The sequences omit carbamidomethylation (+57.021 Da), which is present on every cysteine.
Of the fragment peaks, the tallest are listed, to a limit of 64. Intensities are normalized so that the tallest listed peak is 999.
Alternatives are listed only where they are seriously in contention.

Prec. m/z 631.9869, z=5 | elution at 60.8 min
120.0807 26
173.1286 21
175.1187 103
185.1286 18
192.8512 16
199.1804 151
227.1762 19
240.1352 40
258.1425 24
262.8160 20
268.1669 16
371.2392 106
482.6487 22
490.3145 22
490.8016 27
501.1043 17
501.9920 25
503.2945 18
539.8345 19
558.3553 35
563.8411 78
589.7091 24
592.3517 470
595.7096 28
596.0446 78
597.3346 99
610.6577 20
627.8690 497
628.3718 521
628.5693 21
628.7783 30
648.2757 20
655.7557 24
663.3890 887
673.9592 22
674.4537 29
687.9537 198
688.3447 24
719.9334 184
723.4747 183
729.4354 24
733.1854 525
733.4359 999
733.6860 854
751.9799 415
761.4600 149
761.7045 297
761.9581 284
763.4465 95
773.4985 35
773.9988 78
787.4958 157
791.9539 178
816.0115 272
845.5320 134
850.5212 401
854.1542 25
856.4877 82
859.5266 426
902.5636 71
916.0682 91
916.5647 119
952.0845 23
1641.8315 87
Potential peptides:
1. LLSARPGLRLLALAGAGSLAAGFLLRPEPVR 0.99
Molecular formula: C144H247N43O36 | Theoretical neutral mass: 3154.8819 Da | Mass error: +5.1 ppm | Measured neutral mass: 3154.898 Da
Fragment matches:
| m/z | ion |
|---|---|
| 120.0807 | immonium F |
| 175.1187 | y1+ |
| 185.1286 | internal LA |
| 199.1804 | a2+ |
| 227.1762 | b2+ |
| 268.1669 | internal PGL |
| 371.2392 | y3+ |
| 482.6487 | b14+++ |
| 563.8411 | y9++ |
| 592.3517 | y10++ |
| 597.3346 | y5+ |
| 627.8690 | y11++ |
| 628.3718 | y11++ isotope |
| 663.3890 | y12++ |
| 687.9537 | b13++ |
| 719.9334 | y13++ |
| 723.4747 | b14++ |
| 751.9799 | b15++ |
| 763.4465 | y14++ |
| 787.4958 | b16++ |
| 791.9539 | y15++ |
| 816.0115 | b17++ |
| 850.5212 | b18-H2O++ |
| 859.5266 | b18++ |
| 916.0682 | b19++ |
| 916.5647 | b19++ isotope |

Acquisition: The sample was obtained from Homo sapiens. The protease used was trypsin. The data were collected using HCD fragmentation.